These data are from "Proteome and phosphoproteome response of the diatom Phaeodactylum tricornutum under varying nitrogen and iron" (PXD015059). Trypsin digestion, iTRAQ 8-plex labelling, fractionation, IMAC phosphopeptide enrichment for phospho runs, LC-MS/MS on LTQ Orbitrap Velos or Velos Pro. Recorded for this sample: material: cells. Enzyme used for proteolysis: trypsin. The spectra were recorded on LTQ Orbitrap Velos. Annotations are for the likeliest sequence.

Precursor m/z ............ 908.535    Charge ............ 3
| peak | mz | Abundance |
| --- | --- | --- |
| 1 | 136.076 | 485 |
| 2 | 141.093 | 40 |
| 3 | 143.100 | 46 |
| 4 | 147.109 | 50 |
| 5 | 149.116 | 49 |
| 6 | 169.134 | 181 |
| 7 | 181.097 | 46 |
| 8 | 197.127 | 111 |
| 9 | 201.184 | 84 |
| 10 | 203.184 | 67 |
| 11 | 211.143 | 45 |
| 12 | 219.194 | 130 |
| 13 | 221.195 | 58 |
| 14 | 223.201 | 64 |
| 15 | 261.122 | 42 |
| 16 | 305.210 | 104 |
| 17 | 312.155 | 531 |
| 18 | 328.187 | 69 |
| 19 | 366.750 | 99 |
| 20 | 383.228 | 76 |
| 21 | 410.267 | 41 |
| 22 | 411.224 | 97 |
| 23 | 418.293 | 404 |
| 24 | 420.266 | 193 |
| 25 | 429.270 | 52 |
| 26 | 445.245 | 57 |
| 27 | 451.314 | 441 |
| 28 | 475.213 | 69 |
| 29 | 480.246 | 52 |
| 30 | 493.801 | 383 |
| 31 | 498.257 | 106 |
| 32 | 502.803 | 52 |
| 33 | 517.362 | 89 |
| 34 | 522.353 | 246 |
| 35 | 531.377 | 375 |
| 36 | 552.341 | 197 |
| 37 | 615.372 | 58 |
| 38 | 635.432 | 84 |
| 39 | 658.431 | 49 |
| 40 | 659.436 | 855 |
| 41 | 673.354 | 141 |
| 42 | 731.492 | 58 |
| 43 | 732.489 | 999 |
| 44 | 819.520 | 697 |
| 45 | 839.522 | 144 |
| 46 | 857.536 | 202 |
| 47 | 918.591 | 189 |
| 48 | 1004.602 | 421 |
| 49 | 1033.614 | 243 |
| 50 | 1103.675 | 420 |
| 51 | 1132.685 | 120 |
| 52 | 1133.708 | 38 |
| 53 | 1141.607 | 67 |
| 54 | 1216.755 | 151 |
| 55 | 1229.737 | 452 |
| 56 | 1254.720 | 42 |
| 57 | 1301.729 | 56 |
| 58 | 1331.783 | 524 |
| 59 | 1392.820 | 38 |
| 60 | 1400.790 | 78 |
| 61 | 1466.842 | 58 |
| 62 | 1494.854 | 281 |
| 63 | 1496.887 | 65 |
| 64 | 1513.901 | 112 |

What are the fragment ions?
y1	451.31
y2	522.35
y3	635.43
y4	732.49
y4++	366.75
y5	819.52
y5++	410.27
y6	918.59
y7	1033.61
y8	1132.69
y9	1229.74
y9++	615.37
b1	418.29
b2	531.38
b3	659.44
b5	857.54
b6	1004.60
b7	1103.68
b8	1216.76
b9	1331.78
b10	1494.85
b5-H2O	839.52
a10	1466.84
int. PV-CO	169.13
int. PV	197.13
int. PL	211.14
int. YP	261.12
int. PVD	312.16
int. VID	328.19
int. PVDV	411.22
int. PTFV	445.25
int. DYPV	475.21
int. PVDVS	498.26
int. PTFVID	673.35
immonium Y	136.08
tag ion	305.21

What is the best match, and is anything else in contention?
[iTRAQ8plex]-LIQPTFVIDYPVDVSPLAK[iTRAQ8plex] - 99%

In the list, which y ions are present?
y1, y2, y3, y4, y5, y6, y7, y8 and y9.

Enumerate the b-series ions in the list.
b1, b2, b3, b5, b6, b7, b8, b9 and b10.

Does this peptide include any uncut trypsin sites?
Missed sites: 0.